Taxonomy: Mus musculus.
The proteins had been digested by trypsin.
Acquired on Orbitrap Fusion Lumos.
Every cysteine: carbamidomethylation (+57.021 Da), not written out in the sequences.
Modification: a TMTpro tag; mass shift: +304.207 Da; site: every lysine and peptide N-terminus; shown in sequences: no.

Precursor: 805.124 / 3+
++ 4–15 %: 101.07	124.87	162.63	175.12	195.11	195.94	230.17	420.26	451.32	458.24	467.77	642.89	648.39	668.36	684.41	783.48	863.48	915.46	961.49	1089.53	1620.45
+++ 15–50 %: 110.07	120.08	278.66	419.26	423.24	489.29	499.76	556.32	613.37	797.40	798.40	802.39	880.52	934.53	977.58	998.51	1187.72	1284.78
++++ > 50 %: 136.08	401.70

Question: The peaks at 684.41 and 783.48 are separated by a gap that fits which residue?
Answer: Gap 99.07: valine (V), residue mass 99.07.

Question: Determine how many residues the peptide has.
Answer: 19 residues.

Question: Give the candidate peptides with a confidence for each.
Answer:
#1 NHMDITIPPLPPVAPEVLR (0.90)

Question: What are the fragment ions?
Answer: 110.07 immonium H, 175.12 y1, 195.11 int(PP), 278.66 b2 2+, 401.70 b4 2+, 419.26 b1, 458.24 b5 2+, 489.29 y9 2+, 499.76 b6-H2O 2+, 556.32 b2, 613.37 y5, 642.89 y12 2+, 684.41 y6, 783.48 y7, 802.39 b4, 880.52 y8, 915.46 b5, 977.58 y9, 998.51 b6-H2O, 1187.72 y11, 1284.78 y12

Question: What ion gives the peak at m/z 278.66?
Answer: The ion b2 2+ gives the peak at m/z 278.66; it corresponds to the first 2 residues (NH), charge 2+.

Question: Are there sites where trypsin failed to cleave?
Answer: No, none.